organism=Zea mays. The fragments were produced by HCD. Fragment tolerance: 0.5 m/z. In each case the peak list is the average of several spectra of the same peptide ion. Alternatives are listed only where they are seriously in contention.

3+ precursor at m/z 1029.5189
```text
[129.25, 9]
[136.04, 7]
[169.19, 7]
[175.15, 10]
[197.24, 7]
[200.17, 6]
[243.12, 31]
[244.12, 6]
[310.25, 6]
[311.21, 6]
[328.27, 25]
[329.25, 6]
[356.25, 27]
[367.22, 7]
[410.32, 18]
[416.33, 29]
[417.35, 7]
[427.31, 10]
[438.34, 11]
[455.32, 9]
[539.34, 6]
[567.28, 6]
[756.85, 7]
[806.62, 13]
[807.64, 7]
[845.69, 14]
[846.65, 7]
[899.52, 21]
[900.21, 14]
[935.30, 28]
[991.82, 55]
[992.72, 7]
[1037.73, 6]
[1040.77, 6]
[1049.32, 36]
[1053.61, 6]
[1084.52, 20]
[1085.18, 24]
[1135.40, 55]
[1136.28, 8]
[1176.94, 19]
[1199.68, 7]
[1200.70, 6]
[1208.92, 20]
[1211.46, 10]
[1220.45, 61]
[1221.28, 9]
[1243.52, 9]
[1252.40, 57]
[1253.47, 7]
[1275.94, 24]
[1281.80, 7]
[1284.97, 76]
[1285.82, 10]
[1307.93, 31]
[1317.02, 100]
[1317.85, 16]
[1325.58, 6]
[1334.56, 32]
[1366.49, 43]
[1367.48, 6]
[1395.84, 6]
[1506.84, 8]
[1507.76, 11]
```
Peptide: AGNLVESM[Oxidation]TADLAGEVTSAAGPVRLEDLQR (confidence 99%)
Formula: C128H216N38O48S
Calculated monoisotopic mass: 3085.5350 Da
Order taken from the database: A1-G2, G14-E15, V16-D27, L28-Q29
Labelled peaks: 129.25 (b2); 175.15 (y1); 243.12 (b3); 328.27 (a4); 356.25 (b4); 416.33 (y3); 417.35 (y3 13C); 427.31 (a5); 438.34 (b5-NH3); 455.32 (b5); 567.28 (b6-NH3); 806.62 (y15 2+); 899.52 (y17 2+); 935.30 (y18 2+); 991.82 (y19 2+); 1049.32 (y20 2+); 1084.52 (y21 2+); 1135.40 (y22 2+); 1199.68 (y23-H2O 2+); 1208.92 (y23 2+); 1243.52 (y24-H2O 2+ or y24-NH3 2+); 1252.40 (y24 2+); 1317.02 (y25 2+); 1366.49 (y26 2+)